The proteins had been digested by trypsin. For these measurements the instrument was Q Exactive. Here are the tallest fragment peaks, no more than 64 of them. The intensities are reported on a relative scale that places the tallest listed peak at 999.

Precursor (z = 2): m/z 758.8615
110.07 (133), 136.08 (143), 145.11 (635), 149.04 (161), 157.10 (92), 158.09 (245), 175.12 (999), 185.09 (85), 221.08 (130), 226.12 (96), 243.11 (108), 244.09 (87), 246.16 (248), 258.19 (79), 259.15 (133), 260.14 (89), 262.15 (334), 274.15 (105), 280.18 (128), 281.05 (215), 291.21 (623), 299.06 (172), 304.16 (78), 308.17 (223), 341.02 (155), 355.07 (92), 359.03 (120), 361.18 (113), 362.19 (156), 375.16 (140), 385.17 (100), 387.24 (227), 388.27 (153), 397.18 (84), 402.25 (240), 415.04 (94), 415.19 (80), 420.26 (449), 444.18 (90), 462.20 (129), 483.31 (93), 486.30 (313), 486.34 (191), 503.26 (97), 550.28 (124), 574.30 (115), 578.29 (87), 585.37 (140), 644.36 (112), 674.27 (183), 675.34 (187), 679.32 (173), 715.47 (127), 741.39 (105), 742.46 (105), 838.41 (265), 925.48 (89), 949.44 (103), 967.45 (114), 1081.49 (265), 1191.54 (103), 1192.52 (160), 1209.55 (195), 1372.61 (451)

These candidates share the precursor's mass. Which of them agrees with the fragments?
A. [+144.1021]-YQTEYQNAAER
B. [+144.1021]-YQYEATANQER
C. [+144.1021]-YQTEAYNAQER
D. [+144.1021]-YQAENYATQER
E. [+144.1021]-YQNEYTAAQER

Answer: E
Matched b and y ions by option: 5 for A, 5 for B, 6 for C, 5 for D and 12 for E.

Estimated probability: 0.99
Annotation: y1+ (175.12) | y2+ (304.16) | y4+ (503.26) | y5+ (574.30) | y6+ (675.34) | y7+ (838.41) | y8+ (967.45) | y9+ (1081.49) | y10+ (1209.55) | b1+ (308.17) | b3+ (550.28) | b4+ (679.32) | y1-NH3+ (158.09) | y3-NH3+ (415.19) | y8-H2O+ (949.44) | y10-H2O+ (1191.54) | y10-NH3+ (1192.52) | a1+ (280.18) | imm(Y) (136.08) | whole tag (145.11)